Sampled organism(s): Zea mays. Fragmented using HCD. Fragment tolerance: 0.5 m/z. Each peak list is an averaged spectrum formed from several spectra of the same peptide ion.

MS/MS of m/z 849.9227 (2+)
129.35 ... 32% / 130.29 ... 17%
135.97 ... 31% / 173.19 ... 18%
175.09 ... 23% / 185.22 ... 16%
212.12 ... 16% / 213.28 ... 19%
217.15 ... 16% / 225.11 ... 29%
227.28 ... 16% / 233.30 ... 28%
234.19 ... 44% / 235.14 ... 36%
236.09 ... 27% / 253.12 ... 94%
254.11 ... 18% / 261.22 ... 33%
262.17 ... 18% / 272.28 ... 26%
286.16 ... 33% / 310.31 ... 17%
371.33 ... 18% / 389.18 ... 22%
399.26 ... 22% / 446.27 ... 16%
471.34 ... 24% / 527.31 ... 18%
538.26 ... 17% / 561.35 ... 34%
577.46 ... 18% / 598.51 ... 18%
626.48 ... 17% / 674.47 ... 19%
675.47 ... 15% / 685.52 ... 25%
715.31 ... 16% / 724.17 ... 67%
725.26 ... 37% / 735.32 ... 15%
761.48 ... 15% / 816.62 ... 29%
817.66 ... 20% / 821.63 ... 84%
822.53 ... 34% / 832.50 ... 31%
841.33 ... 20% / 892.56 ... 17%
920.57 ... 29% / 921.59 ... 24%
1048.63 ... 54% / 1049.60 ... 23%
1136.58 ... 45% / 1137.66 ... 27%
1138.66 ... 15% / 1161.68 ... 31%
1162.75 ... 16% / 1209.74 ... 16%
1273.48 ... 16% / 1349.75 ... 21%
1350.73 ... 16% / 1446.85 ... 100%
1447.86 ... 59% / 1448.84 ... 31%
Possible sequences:
1. DHPGMIQVFLGQSGGR (confident, 99%)
PTMs: none; Chemical formula: C73H115N23O22S; Calculated monoisotopic mass: 1697.8308 Da; Intensity explained: 47%; Bonds covered: 10 of 15
Identified fragments: y(1)+ (175.09), a(2)+ (225.11), b(2)+ (253.12), y(3)-NH3+ (272.28), b(4)-H2O+ (389.18), b(5)+ (538.26), y(6)+ (561.35), b(11)++ (598.51), y(7)+ (674.47), y(14)++ (724.17), b(7)-H2O+ (761.48), y(8)+ (821.63), y(8)+ isotope (822.53), y(9)+ (920.57), y(10)+ (1048.63), y(10)+ isotope (1049.60), b(10)+ (1138.66), y(11)+ (1161.68), y(11)+ isotope (1162.75), y(13)+ (1349.75), y(13)+ isotope (1350.73), y(14)+ (1446.85), y(14)+ isotope (1447.86)